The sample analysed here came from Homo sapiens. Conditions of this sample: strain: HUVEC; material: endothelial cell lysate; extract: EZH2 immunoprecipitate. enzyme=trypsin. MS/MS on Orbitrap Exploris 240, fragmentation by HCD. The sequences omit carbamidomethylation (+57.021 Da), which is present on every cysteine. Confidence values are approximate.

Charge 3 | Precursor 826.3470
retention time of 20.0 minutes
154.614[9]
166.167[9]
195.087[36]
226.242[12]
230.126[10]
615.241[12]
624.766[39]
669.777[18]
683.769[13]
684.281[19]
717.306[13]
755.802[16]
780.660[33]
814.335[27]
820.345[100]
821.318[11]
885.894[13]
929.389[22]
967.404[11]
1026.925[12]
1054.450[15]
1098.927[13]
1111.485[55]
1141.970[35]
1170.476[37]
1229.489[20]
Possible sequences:
- HGSGSGHSSSYGQHGSGSGWSSSSGR - 0.90
Protein: Hornerin (HRNR, Q86YZ3) | Protein's organism: Homo sapiens | Stretches of unproven order: S3-H7, S8-Y11, G12-Q13, G17-R26
Peaks accounted for:
  820.345 precursor-H2O 3+
  1111.485 y12
  624.766 y13 2+
  1170.476 y25 2+
  195.087 b2
  1141.970 y24 2+
  929.389 y19 2+
  1229.489 b13
  755.802 b16 2+
  1054.450 y11
  717.306 y15 2+
  683.769 b14 2+
  615.241 b13 2+
  967.404 y10